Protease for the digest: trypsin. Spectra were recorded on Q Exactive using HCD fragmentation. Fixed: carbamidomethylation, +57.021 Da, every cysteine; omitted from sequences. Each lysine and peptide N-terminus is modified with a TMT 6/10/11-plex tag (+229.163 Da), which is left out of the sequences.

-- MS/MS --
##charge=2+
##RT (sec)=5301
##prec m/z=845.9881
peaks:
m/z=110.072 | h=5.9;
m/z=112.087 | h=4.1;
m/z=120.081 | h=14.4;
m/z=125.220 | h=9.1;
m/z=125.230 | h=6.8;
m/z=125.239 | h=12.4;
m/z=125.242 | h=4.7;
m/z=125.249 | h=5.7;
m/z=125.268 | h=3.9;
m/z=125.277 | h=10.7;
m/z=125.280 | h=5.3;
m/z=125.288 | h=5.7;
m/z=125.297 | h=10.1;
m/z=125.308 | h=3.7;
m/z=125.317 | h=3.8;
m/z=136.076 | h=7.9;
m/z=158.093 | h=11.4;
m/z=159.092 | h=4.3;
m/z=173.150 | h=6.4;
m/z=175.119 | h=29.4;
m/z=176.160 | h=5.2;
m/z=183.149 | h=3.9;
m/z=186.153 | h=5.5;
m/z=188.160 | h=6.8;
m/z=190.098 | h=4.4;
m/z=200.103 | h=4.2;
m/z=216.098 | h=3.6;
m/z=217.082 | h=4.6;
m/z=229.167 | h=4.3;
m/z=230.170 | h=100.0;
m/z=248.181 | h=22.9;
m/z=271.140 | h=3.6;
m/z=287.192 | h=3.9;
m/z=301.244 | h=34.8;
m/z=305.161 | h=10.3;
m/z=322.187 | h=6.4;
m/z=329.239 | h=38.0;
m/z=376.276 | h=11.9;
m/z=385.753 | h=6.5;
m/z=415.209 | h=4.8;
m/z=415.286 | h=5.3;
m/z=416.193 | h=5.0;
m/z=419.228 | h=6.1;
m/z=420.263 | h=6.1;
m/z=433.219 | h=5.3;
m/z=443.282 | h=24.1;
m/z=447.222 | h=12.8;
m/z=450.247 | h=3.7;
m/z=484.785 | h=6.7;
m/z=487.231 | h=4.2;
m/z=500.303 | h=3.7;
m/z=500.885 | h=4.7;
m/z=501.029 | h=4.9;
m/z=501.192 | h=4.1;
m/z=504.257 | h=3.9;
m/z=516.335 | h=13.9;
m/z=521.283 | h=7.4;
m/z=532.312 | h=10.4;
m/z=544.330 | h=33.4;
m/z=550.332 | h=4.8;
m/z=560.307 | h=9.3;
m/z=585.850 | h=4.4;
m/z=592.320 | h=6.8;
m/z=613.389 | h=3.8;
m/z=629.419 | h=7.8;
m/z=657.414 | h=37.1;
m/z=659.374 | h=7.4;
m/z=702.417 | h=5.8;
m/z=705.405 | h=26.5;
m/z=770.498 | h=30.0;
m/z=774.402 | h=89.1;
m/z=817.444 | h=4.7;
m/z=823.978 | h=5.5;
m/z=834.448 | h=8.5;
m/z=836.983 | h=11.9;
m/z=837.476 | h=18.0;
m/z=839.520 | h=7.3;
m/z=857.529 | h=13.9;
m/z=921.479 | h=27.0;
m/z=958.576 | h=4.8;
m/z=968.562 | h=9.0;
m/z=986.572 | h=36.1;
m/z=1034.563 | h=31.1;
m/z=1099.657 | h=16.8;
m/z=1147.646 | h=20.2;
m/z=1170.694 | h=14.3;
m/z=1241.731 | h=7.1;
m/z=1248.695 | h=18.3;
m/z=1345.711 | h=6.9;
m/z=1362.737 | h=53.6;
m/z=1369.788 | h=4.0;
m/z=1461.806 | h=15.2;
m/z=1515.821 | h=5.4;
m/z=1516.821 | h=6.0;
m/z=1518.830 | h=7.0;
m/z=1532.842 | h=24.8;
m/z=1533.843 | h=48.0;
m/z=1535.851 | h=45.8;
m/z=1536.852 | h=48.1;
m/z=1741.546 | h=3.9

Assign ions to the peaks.
175.12 = y1+; 322.19 = y2+; 450.25 = y3+; 521.28 = y4+; 592.32 = y5+; 705.41 = y6+; 834.45 = y7+; 921.48 = y8+; 1034.56 = y9+; 1147.65 = y10+; 1248.70 = y11+; 1362.74 = y12+; 329.24 = b1+; 443.28 = b2+; 544.33 = b3+; 657.41 = b4+; 770.50 = b5+; 857.53 = b6+; 986.57 = b7+; 1099.66 = b8+; 1170.69 = b9+; 1241.73 = b10+; 1369.79 = b11+; 158.09 = y1-NH3+; 305.16 = y2-NH3+; 433.22 = y3-NH3+; 504.26 = y4-NH3+; 1345.71 = y12-NH3+; 839.52 = b6-H2O+; 968.56 = b7-H2O+; 301.24 = a1+; 415.29 = a2+; 516.34 = a3+; 629.42 = a4+; 958.58 = a7+; 836.98 = p-H2O++; 837.48 = p-NH3++; 200.10 = AQ internal; 216.10 = NT internal; 217.08 = SE internal; 271.14 = AAQ internal; 112.09 = imm. R-NH3; 120.08 = imm. F; 230.17 = tag ion

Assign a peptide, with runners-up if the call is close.
VNTLLSELAAQFR
Confidence in the match: 99%